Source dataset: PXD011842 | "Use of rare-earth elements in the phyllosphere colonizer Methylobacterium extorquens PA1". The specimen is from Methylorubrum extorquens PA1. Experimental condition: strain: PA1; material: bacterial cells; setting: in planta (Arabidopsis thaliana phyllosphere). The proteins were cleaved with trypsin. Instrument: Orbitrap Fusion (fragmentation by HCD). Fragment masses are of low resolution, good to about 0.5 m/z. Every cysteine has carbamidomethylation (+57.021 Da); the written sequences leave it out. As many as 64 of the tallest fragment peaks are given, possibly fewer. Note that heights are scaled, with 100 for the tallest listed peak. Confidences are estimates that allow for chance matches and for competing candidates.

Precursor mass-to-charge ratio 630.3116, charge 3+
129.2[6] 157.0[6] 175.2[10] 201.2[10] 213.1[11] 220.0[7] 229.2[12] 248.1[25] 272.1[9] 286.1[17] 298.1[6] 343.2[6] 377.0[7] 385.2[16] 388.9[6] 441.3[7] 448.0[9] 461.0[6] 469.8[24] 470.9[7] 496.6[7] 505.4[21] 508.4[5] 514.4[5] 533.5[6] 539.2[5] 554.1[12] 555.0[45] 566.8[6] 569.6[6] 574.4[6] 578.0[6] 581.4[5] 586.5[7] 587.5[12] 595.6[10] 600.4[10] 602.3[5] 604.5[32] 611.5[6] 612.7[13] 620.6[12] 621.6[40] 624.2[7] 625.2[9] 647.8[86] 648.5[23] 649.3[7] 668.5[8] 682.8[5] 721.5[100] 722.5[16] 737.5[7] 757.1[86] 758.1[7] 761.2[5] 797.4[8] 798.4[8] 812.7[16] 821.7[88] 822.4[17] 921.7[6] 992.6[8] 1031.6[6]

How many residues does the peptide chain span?
Number of residues: 18.

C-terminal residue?
R (arginine).

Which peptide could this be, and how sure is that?
SCEAFSVVAGPGMRPAPR (99%)

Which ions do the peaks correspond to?
175.2 y1
248.1 b2
272.1 y2
343.2 y3
377.0 b3
448.0 b4
469.8 y9^2
555.0 y11^2
604.5 y12^2
721.5 y14^2
757.1 y15^2
812.7 y16-H2O^2
821.7 y16^2
992.6 y10-NH3

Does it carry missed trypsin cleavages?
Missed sites: 0.

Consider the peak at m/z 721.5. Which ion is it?
The annotation at m/z 721.5 is y14^2, which stands for the last 14 residues (FSVVAGPGMRPAPR), charge 2+.

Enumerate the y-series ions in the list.
y1, y2, y3, y9, y11, y12, y14, y15 and y16.

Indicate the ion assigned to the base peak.
m/z 721.5 is labelled y14^2, which refers to the last 14 residues (FSVVAGPGMRPAPR), charge 2+.